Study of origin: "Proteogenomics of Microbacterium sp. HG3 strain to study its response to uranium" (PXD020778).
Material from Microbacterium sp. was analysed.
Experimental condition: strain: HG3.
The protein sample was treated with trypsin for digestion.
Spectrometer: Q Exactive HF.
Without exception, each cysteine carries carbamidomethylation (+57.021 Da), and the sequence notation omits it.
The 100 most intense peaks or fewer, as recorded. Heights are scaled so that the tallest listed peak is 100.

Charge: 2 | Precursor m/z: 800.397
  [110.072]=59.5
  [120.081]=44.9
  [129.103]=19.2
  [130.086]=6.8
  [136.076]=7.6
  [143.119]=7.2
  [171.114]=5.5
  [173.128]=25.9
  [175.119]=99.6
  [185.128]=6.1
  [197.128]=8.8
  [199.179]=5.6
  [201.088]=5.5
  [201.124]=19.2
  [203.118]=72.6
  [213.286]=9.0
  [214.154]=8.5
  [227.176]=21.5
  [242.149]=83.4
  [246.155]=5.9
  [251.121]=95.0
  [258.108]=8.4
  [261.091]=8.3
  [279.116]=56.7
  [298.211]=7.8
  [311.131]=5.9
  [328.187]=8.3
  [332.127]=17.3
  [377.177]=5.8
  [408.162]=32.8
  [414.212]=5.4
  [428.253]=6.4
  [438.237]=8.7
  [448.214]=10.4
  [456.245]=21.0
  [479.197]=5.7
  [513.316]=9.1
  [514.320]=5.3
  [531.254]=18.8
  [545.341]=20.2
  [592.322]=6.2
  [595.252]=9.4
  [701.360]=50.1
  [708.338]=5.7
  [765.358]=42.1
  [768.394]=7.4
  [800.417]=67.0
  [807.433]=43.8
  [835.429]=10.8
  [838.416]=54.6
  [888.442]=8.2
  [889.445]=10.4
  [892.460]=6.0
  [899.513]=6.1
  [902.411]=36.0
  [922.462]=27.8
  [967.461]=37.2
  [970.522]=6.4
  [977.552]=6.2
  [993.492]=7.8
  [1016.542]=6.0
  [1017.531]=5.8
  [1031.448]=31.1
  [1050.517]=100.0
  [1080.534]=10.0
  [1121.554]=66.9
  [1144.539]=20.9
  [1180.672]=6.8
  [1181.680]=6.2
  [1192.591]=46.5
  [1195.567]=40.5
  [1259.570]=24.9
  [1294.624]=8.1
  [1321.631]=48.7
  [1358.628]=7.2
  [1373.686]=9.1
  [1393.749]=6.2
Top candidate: AGIVDLEHGIM[Oxidation]ASDR 0.99
PTMs: oxidation on M11
Explained intensity: 40%
Peak identities: {"110.072": "H immonium", "175.119": "y1", "214.154": "a3", "242.149": "b3", "328.187": "int(IVD)", "377.177": "y3", "438.237": "b5-H2O", "448.214": "y4", "456.245": "b5", "531.254": "y5-CH4SO", "595.252": "y5", "701.360": "y7-CH4SO", "708.338": "y6", "765.358": "y7", "768.394": "precursor-CH4SO++", "835.429": "b8", "838.416": "y8-CH4SO", "892.460": "b9", "902.411": "y8", "967.461": "y9-CH4SO", "1031.448": "y9", "1080.534": "y10-CH4SO", "1144.539": "y10", "1195.567": "y11-CH4SO", "1259.570": "y11", "1358.628": "y12"}
Probable second peptide in the scan: FMEAAGADFDELKR, charge 2, m/z 800.38; its peaks: b2 279.116, b4 479.197, y4 545.341, y6 807.433, y7 922.462, y8 993.492, y9 1050.517, y10 1121.554, y11 1192.591, y12 1321.631